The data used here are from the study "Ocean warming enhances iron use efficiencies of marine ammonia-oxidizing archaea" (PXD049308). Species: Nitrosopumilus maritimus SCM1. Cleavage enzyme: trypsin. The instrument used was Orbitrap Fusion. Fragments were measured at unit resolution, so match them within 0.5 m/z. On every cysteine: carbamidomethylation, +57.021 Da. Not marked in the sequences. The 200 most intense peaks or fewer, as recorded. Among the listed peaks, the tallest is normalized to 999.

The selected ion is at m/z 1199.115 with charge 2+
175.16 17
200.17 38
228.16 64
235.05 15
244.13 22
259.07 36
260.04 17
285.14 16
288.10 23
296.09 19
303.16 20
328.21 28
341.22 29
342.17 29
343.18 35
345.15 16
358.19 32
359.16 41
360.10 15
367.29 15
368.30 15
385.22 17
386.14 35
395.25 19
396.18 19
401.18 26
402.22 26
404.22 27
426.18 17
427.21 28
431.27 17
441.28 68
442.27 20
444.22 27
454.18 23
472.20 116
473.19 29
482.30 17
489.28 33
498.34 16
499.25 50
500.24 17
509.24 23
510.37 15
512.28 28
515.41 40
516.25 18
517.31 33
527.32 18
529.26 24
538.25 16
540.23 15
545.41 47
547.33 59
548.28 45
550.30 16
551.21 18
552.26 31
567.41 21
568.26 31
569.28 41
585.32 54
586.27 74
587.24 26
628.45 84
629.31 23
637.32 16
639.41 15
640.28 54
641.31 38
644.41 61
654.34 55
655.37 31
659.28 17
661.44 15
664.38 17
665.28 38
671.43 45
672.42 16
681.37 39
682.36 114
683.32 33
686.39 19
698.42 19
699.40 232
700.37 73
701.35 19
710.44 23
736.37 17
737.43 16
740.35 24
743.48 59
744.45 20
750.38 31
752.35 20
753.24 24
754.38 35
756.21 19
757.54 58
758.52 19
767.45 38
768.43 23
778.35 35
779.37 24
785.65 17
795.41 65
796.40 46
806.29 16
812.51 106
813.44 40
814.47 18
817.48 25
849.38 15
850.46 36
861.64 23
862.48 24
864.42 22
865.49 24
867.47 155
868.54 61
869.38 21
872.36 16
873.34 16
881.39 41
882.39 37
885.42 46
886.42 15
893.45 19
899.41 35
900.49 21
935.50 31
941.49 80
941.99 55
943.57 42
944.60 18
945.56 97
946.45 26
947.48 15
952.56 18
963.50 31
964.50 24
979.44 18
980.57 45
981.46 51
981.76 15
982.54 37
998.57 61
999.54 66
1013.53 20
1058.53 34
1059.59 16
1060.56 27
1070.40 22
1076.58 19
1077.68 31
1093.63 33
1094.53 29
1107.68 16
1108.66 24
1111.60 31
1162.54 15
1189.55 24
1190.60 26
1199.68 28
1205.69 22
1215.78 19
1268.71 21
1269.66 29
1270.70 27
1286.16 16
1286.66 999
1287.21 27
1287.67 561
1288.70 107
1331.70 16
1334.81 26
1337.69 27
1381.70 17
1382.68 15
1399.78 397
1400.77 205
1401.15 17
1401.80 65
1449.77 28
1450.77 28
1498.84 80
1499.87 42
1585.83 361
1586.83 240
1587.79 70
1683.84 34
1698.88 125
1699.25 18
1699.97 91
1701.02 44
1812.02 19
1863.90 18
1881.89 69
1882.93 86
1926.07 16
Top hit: NIDENLISVIPEDSDDLLNLR
P(correct): 99%
Modified residues: none
Cleavages seen: 16 of 20
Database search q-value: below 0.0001
Species: Nitrosopumilus maritimus
Peak identities:
a2	200.17
b2	228.16
b3	343.18
y3	402.22
a4	444.22
b4-H2O	454.18
b4	472.20
b4 iso1	473.19
y4	515.41
y4 iso1	516.25
b5-H2O	568.26
b5-NH3	569.28
b5	586.27
b5 iso1	587.24
y5	628.45
y5 iso1	629.31
a6	671.43
b6-H2O	681.37
b6-NH3	682.36
b6-NH3 iso1	683.32
b6	699.40
y6	743.48
y6 iso1	744.45
b7-NH3	795.41
b7	812.51
b7 iso1	813.44
b8-H2O	881.39
b8	899.41
b8 iso1	900.49
y8	945.56
y8 iso1	946.45
b9-H2O	980.57
b9-NH3	981.46
b9	998.57
y9	1060.56
b10-H2O	1093.63
b10	1111.60
y10	1189.55
y11-H2O	1268.71
y11-NH3	1269.66
y11-NH3 iso1	1270.70
y11	1286.66
b12	1337.69
y12	1399.78
y12 iso1	1400.77
y13	1498.84
y13 iso1	1499.87
y14	1585.83
y14 iso1	1586.83
y15	1698.88
b17	1882.93